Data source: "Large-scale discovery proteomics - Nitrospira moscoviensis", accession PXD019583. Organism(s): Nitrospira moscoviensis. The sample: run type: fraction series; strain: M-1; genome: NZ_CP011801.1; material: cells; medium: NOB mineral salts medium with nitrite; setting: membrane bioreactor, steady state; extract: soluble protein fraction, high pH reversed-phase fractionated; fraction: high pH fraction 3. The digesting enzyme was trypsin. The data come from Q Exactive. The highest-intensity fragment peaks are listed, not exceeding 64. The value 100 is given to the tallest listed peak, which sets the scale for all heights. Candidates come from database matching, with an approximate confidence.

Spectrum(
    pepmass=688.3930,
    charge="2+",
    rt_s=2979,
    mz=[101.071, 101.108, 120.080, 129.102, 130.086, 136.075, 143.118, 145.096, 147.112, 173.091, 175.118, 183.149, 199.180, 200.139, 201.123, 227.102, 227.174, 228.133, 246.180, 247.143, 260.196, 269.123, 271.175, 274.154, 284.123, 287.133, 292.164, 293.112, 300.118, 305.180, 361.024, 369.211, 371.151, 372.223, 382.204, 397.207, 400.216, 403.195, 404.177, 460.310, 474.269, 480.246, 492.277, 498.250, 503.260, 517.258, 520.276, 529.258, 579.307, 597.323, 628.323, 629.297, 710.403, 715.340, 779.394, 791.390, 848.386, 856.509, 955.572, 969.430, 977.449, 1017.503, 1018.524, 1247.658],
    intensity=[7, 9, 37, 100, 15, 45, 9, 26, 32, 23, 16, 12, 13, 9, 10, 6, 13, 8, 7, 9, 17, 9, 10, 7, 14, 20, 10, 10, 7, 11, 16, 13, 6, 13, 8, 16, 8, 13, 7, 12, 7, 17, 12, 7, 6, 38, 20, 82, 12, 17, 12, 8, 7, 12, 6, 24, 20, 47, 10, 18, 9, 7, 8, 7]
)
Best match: KYEVPEGITVIK (confidence 99%)
Matched intensity: 39% | Cleavages seen: 6 of 11 | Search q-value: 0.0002 | Protein's organism: Nitrospira moscoviensis | Neutral mass: 1374.771 Da
Ion assignments: 101.108 = a1, 129.102 = y1-H2O, 130.086 = y1-NH3, 136.075 = imm. Y, 147.112 = y1, 260.196 = y2, 274.154 = b2-H2O, 284.123 = int. PEG, 292.164 = b2, 397.207 = int. PEGI, 403.195 = b3-H2O, 404.177 = b3-NH3, 460.310 = y4, 492.277 = a4, 498.250 = int. PEGIT, 520.276 = b4, 597.323 = int. PEGITV, 856.509 = y8, 955.572 = y9